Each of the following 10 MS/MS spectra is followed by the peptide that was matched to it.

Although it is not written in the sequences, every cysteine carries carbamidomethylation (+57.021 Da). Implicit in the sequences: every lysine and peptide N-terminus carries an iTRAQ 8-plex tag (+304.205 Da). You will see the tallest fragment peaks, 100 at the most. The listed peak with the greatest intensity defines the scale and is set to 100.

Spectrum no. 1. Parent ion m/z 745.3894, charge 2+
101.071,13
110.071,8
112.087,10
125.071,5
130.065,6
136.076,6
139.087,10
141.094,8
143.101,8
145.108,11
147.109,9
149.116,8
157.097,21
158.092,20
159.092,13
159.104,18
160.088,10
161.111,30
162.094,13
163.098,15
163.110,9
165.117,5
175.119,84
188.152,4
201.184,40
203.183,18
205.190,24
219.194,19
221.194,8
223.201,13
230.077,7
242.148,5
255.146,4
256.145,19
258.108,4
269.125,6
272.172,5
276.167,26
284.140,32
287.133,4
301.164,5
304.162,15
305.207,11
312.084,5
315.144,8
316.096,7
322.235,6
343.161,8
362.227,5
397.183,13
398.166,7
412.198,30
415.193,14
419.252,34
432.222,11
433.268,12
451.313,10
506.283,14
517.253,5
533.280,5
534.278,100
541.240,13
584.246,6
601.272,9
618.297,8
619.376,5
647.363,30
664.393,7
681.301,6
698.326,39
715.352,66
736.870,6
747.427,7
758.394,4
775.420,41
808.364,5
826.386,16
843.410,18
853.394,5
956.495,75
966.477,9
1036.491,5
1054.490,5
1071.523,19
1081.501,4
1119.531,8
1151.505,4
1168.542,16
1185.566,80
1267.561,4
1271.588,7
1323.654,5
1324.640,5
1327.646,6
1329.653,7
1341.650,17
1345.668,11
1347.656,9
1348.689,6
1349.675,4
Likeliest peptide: NDIQPWQER
Confidence: 99%
Modifications: only the fixed ones
Precursor mass error: +1.0 ppm
Measured neutral mass: 1488.764 Da
Ion assignments:
- 175.119: y1
- 304.162: y2
- 432.222: y3
- 618.297: y4
- 715.352: y5
- 843.410: y6
- 956.495: y7
- 1071.523: y8
- 419.252: b1
- 534.278: b2
- 647.363: b3
- 775.420: b4
- 158.092: y1-NH3
- 287.133: y2-NH3
- 415.193: y3-NH3
- 601.272: y4-NH3
- 698.326: y5-NH3
- 826.386: y6-NH3
- 1054.490: y8-NH3
- 517.253: b2-NH3
- 758.394: b4-NH3
- 506.283: a2
- 619.376: a3
- 747.427: a4
- 736.870: prec-NH3++
- 242.148: internal IQ
- 256.145: internal PW-CO
- 258.108: internal QE
- 284.140: internal PW
- 315.144: internal WQ
- 412.198: internal QPW
- 541.240: internal PWQE
- 101.071: immonium Q
- 112.087: immonium R-NH3
- 159.092: immonium W

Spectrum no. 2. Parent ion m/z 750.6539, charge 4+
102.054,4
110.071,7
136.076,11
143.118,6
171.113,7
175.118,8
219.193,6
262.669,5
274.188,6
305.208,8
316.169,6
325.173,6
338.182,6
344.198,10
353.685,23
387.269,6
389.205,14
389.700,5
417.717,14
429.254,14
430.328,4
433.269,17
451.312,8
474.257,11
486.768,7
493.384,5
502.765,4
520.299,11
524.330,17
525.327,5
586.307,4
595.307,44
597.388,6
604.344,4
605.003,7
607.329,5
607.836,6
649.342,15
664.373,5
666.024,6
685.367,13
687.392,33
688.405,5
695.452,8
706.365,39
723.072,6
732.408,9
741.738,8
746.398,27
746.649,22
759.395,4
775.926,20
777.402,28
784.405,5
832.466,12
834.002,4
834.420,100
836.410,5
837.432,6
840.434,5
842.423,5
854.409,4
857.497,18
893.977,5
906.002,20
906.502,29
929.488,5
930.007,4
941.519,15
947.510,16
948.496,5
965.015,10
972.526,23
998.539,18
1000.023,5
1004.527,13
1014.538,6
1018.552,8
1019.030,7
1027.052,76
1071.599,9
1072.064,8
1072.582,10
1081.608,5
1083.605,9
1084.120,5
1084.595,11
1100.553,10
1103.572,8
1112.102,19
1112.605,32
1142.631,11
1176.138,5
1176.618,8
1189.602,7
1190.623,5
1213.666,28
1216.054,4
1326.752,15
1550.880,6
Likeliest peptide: GASEGAGLGNAFLSHIAAVDGIYHLVR
Confidence: 99%
Modifications: only the fixed ones
Precursor mass error: -2.2 ppm
Measured neutral mass: 2998.586 Da
Ion assignments:
- 175.118: y1
- 274.188: y2
- 387.269: y3
- 524.330: y4
- 262.669: y4++
- 687.392: y5
- 344.198: y5++
- 857.497: y7
- 429.254: y7++
- 972.526: y8
- 486.768: y8++
- 1071.599: y9
- 1142.631: y10
- 1213.666: y11
- 607.329: y11++
- 1326.752: y12
- 732.408: y13++
- 775.926: y14++
- 832.466: y15++
- 906.002: y16++
- 604.344: y16+++
- 941.519: y17++
- 998.539: y18++
- 666.024: y18+++
- 1027.052: y19++
- 1083.605: y20++
- 1112.102: y21++
- 741.738: y21+++
- 1176.138: y23++
- 433.269: b2
- 520.299: b3
- 649.342: b4
- 706.365: b5
- 777.402: b6
- 834.420: b7
- 947.510: b8
- 1004.527: b9
- 1189.602: b11
- 837.432: b15++
- 893.977: b16++
- 929.488: b17++
- 965.015: b18++
- 1014.538: b19++
- 1072.064: b20++
- 1100.553: b21++
- 1018.552: y19-NH3++
- 1103.572: y21-NH3++
- 759.395: b6-H2O
- 746.398: prec-NH3++++
- 143.118: internal GL-CO
- 171.113: internal GL
- 338.182: internal LSH
- 102.054: immonium E
- 110.071: immonium H
- 136.076: immonium Y
- 607.836: y11++ isotope
- 746.649: prec-NH3++++ isotope
- 906.502: y16++ isotope
- 1112.605: y21++ isotope

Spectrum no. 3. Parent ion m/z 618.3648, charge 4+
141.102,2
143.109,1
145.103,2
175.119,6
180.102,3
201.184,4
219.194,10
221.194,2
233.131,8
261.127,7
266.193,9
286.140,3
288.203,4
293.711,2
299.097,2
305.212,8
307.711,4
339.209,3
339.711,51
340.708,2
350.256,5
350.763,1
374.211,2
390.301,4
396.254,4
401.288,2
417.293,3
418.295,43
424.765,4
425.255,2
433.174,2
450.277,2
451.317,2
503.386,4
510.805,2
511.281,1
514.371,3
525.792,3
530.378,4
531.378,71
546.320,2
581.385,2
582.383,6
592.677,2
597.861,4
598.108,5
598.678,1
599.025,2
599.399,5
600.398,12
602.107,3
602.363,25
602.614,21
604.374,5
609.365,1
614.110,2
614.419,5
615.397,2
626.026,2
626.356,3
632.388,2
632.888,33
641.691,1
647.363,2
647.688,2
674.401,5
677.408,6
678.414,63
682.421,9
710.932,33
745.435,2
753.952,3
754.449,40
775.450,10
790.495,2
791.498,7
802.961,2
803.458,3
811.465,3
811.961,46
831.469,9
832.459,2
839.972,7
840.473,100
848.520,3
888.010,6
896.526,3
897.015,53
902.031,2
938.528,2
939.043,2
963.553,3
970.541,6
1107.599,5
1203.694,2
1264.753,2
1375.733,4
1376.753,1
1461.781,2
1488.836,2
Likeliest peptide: LLM[Oxidation]IGDSGVGKTCLLLR
Confidence: 99%
Modifications: oxidation on M3
Precursor mass error: +1.2 ppm
Measured neutral mass: 2469.430 Da
Ion assignments:
- 175.119: y1
- 288.203: y2
- 401.288: y3
- 514.371: y4
- 674.401: y5
- 775.450: y6
- 604.374: y7++
- 632.888: y8++
- 682.421: y9++
- 710.932: y10++
- 754.449: y11++
- 811.961: y12++
- 840.473: y13++
- 897.015: y14++
- 970.541: y15++
- 647.363: y15+++
- 418.295: b1
- 531.378: b2
- 678.414: b3
- 791.498: b4
- 848.520: b5
- 963.553: b6
- 1107.599: b8
- 745.435: y11-H2O++
- 802.961: y12-H2O++
- 803.458: y12-NH3++
- 831.469: y13-H2O++
- 888.010: y14-H2O++
- 938.528: y15-CH4SO++
- 614.419: b3-CH4SO
- 390.301: a1
- 503.386: a2
- 602.363: prec-CH4SO++++
- 614.110: prec-NH3++++
- 233.131: internal LM[Oxidation]-CO
- 261.127: internal LM[Oxidation]
- 286.140: internal IGD
- 374.211: internal LM[Oxidation]I
- 433.174: internal M[Oxidation]IGD
- 305.212: tag ion
- 602.614: prec-CH4SO++++ isotope

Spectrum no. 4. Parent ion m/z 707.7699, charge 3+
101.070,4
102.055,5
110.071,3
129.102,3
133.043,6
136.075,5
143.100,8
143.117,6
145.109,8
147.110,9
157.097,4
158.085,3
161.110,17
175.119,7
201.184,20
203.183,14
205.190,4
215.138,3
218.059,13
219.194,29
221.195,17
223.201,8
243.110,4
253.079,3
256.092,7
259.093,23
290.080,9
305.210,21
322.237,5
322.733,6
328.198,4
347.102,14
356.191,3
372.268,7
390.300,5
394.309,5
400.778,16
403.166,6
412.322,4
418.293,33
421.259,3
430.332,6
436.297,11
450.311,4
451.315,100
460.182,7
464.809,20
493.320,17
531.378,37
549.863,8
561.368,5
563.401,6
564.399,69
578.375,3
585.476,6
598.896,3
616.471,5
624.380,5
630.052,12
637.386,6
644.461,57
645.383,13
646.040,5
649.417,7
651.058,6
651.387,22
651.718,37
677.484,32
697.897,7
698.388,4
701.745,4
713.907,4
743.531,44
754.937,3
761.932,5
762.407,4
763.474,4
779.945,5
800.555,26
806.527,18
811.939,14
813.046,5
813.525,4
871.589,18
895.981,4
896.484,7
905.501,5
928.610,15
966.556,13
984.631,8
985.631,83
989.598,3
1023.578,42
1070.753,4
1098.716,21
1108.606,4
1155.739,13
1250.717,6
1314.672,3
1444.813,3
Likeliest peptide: ILLVGAGGIGCELLK
Confidence: 99%
Modifications: only the fixed ones
Precursor mass error: +1.2 ppm
Measured neutral mass: 2120.288 Da
Ion assignments:
- 451.315: y1
- 564.399: y2
- 677.484: y3
- 806.527: y4
- 966.556: y5
- 1023.578: y6
- 418.293: b1
- 531.378: b2
- 644.461: b3
- 743.531: b4
- 800.555: b5
- 871.589: b6
- 928.610: b7
- 985.631: b8
- 1098.716: b9
- 1155.739: b10
- 1444.813: b12
- 390.300: a1
- 616.471: a3
- 129.102: internal VG-CO
- 157.097: internal VG
- 218.059: internal GC
- 243.110: internal GAGG
- 290.080: internal CE
- 347.102: internal GCE
- 403.166: internal CEL
- 460.182: internal IGCE
- 102.055: immonium E
- 133.043: immonium C(cam)
- 305.210: tag ion

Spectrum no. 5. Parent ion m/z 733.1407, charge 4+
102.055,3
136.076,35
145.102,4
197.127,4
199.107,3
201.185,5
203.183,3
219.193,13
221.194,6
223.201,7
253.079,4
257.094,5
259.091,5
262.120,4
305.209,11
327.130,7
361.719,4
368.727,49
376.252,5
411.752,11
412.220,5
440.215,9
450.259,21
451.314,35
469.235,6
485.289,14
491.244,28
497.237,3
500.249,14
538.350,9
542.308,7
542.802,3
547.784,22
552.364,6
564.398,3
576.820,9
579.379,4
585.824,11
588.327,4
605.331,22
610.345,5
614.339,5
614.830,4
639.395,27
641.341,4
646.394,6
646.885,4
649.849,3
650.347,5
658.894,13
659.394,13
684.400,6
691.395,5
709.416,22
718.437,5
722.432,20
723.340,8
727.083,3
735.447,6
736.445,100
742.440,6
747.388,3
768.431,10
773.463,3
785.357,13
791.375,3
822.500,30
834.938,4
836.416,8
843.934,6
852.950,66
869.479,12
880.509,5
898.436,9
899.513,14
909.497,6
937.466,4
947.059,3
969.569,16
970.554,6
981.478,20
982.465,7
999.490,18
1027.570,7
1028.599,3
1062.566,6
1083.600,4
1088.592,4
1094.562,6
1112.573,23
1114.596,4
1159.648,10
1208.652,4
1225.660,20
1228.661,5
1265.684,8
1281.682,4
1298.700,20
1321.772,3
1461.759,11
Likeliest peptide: DSYDITLLPGDGIGPEITESTK
Confidence: 99%
Modifications: only the fixed ones
Precursor mass error: -3.1 ppm
Measured neutral mass: 2928.534 Da
Ion assignments:
- 451.314: y1
- 552.364: y2
- 639.395: y3
- 768.431: y4
- 869.479: y5
- 1208.652: y8
- 1265.684: y9
- 852.950: y14++
- 909.497: y15++
- 785.357: b4
- 898.436: b5
- 999.490: b6
- 1112.573: b7
- 1225.660: b8
- 843.934: y14-H2O++
- 981.478: b6-H2O
- 1094.562: b7-H2O
- 327.130: internal PGDG
- 440.215: internal PGDGI
- 497.237: internal PGDGIG
- 102.055: immonium E
- 136.076: immonium Y
- 305.209: tag ion

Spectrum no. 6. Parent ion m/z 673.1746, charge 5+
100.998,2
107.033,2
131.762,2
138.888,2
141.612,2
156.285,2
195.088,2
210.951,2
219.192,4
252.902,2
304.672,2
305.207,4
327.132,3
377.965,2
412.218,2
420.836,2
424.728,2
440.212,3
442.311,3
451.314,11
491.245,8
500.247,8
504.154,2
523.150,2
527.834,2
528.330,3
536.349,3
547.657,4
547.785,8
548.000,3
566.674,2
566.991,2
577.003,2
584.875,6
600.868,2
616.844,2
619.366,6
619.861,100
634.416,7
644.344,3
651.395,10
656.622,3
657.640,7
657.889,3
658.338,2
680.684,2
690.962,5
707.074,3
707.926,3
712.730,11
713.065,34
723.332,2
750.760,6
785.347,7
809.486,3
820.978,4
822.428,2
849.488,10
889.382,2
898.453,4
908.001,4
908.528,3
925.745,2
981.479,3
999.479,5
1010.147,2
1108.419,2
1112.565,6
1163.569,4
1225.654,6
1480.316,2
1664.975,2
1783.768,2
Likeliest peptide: DSYDITLLPGDGIGPEITESTKK
Confidence: 99%
Modifications: only the fixed ones
Precursor mass error: -2.0 ppm
Measured neutral mass: 3360.837 Da
Ion assignments:
- 451.314: y1
- 442.311: y2++
- 536.349: y4++
- 600.868: y5++
- 651.395: y6++
- 707.926: y7++
- 820.978: y9++
- 547.657: y9+++
- 849.488: y10++
- 566.674: y10+++
- 713.065: y15+++
- 750.760: y16+++
- 785.347: b4
- 898.453: b5
- 999.479: b6
- 1112.565: b7
- 1225.654: b8
- 527.834: y4-NH3++
- 981.479: b6-H2O
- 440.212: internal PGDGI

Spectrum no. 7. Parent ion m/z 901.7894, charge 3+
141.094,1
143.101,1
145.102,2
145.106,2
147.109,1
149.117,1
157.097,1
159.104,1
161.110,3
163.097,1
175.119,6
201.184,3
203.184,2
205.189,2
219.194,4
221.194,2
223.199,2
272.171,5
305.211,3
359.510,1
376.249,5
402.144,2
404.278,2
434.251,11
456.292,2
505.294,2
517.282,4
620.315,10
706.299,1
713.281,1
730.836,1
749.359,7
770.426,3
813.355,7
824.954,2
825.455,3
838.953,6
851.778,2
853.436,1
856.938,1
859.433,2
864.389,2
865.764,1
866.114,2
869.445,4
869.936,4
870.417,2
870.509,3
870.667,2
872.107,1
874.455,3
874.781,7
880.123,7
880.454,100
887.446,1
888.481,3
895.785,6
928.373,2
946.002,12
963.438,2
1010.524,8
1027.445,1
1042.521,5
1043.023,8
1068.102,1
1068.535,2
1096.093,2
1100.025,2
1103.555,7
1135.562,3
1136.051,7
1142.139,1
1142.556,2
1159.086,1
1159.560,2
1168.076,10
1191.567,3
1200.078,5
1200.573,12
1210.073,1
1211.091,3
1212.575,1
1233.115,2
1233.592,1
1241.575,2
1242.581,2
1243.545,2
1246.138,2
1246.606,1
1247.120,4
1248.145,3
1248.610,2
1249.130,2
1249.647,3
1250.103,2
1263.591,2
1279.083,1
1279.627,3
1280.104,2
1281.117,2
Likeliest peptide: EADGSLRPLPAQHVDTGM[Oxidation]GFER
Confidence: 90%
Modifications: oxidation on M18
Precursor mass error: +2.8 ppm
Measured neutral mass: 2702.346 Da
Ion assignments:
- 175.119: y1
- 813.355: y7
- 928.373: y8
- 1027.445: y9
- 730.836: y13++
- 1042.521: y19++
- 1100.025: y20++
- 1135.562: y21++
- 434.251: b1
- 505.294: b2
- 620.315: b3
- 517.282: b7++
- 770.426: b12++
- 838.953: b13++
- 888.481: b14++
- 946.002: b15++
- 749.359: y7-CH4SO
- 864.389: y8-CH4SO
- 1010.524: y19-CH4SO++
- 1103.555: y21-CH4SO++
- 859.433: b6-H2O
- 880.454: prec-CH4SO+++
- 895.785: prec-H2O+++
- 305.211: tag ion
- 1043.023: y19++ isotope

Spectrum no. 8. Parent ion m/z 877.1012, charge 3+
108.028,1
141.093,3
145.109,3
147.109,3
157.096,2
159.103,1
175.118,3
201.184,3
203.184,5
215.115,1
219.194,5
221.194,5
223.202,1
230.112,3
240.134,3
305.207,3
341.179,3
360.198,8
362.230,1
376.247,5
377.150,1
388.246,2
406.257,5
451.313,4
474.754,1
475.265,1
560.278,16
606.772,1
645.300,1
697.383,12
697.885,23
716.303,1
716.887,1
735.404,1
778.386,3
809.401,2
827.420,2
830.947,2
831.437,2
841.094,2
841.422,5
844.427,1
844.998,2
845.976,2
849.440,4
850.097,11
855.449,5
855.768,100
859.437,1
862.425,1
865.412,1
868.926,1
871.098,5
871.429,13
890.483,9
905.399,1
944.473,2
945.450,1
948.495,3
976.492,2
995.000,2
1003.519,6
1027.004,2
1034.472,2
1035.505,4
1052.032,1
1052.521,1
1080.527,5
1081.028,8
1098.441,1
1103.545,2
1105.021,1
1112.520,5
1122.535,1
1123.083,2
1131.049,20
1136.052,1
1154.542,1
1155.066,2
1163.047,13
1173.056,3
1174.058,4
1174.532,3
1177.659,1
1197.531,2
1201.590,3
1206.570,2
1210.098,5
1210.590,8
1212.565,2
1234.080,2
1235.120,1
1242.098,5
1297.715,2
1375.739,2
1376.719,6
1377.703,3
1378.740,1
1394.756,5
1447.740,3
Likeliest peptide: TGNTGNVTQVRVEFM[Oxidation]DAEGAGR
Confidence: 99%
Modifications: oxidation on M15
Precursor mass error: -1.9 ppm
Measured neutral mass: 2628.282 Da
Ion assignments:
- 175.118: y1
- 360.198: y4
- 560.278: y6
- 1098.441: y10
- 1197.531: y11
- 1027.004: y19++
- 1112.520: y21++
- 406.257: b1
- 735.404: b5
- 849.440: b6
- 948.495: b7
- 716.887: b11++
- 830.947: b13++
- 1035.505: b16++
- 215.115: y2-NH3
- 1080.527: y21-CH4SO++
- 831.437: b6-H2O
- 1155.066: b19-H2O++
- 855.768: prec-CH4SO+++
- 871.098: prec-H2O+++
- 871.429: prec-NH3+++
- 1081.028: y21-CH4SO++ isotope

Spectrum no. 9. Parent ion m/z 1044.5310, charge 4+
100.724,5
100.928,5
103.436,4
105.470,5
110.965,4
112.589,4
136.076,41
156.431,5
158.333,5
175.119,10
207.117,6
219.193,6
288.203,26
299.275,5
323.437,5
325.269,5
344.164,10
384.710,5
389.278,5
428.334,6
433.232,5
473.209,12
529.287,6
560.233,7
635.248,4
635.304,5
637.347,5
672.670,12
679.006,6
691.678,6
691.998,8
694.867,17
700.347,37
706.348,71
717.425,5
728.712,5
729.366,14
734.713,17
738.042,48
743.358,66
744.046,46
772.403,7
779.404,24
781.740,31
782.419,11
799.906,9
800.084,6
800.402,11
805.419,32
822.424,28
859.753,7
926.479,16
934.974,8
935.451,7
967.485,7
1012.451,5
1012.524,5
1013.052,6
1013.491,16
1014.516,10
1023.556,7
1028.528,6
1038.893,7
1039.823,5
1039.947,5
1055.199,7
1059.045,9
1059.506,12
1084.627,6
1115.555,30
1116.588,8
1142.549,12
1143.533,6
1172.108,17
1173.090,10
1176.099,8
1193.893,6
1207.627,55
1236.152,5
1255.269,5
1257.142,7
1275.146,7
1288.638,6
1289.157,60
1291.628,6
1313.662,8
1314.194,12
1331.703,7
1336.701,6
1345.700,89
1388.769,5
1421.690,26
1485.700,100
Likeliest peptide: GHVFTEEQRPGTPQM[Oxidation]TLLAYLPVM[Oxidation]ESFGFTADLR
Confidence: 90%
Modifications: oxidation on M15 and oxidation on M24
Precursor mass error: +3.3 ppm
Measured neutral mass: 4174.095 Da
Ion assignments:
- 175.119: y1
- 288.203: y2
- 779.404: y7
- 926.479: y8
- 1142.549: y10
- 1485.700: y13
- 743.358: y13++
- 799.906: y14++
- 694.867: b9++
- 822.424: b12++
- 934.974: b14++
- 672.670: b15+++
- 706.348: b16+++
- 1115.555: b17++
- 744.046: b17+++
- 1172.108: b18++
- 781.740: b18+++
- 1207.627: b19++
- 805.419: b19+++
- 1289.157: b20++
- 1345.700: b21++
- 1336.701: b21-H2O++
- 1028.528: prec-CH4SO++++
- 344.164: internal PVM[Oxidation]
- 473.209: internal PVM[Oxidation]E
- 136.076: immonium Y
- 800.402: y14++ isotope

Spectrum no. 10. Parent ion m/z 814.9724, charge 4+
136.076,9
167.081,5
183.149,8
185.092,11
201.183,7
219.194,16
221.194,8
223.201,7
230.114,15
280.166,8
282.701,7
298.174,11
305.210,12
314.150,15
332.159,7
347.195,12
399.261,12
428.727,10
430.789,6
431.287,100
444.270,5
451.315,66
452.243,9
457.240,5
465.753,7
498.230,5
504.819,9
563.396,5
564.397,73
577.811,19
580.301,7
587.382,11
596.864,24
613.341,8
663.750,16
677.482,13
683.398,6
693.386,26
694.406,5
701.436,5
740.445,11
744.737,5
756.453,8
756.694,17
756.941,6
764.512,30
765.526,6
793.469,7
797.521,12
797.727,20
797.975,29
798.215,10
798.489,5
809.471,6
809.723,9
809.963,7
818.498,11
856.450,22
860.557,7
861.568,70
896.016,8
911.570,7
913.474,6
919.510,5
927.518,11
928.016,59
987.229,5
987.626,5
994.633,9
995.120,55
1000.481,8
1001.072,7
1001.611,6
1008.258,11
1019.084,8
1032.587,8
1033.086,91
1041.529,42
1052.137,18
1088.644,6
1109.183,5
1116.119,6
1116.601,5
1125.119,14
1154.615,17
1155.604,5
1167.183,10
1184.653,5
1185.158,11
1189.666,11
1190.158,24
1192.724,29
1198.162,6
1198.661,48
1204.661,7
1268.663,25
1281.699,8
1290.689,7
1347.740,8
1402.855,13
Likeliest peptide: M[Oxidation]QLYGQLNPGKPIPSFPSIIK
Confidence: 99%
Modifications: oxidation on M1
Precursor mass error: -6.6 ppm
Measured neutral mass: 3255.860 Da
Ion assignments:
- 451.315: y1
- 564.397: y2
- 282.701: y2++
- 677.482: y3
- 764.512: y4
- 861.568: y5
- 431.287: y5++
- 504.819: y6++
- 1192.724: y8
- 596.864: y8++
- 1402.855: y10
- 995.120: y13++
- 663.750: y13+++
- 1052.137: y14++
- 452.243: b1
- 580.301: b2
- 693.386: b3
- 856.450: b4
- 913.474: b5
- 1041.529: b6
- 1154.615: b7
- 1268.663: b8
- 928.016: b11++
- 1033.086: b13++
- 1125.119: b15++
- 1198.661: b16++
- 1290.689: b18++
- 1204.661: b8-CH4SO
- 919.510: b11-NH3++
- 1116.119: b15-H2O++
- 1116.601: b15-NH3++
- 1189.666: b16-H2O++
- 1190.158: b16-NH3++
- 1281.699: b18-H2O++
- 167.081: internal PS-H2O
- 185.092: internal PS
- 280.166: internal IPS-H2O
- 298.174: internal IPS
- 314.150: internal PSF-H2O
- 332.159: internal PSF
- 587.382: internal PGK
- 136.076: immonium Y
- 305.210: tag ion

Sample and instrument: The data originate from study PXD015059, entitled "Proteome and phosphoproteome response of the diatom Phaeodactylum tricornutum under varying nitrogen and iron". The sample analysed here came from Phaeodactylum tricornutum. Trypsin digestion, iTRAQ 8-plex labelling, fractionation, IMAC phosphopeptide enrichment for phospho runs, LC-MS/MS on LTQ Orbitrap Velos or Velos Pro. Proteolysis was carried out with trypsin. The measurements were made on LTQ Orbitrap Velos.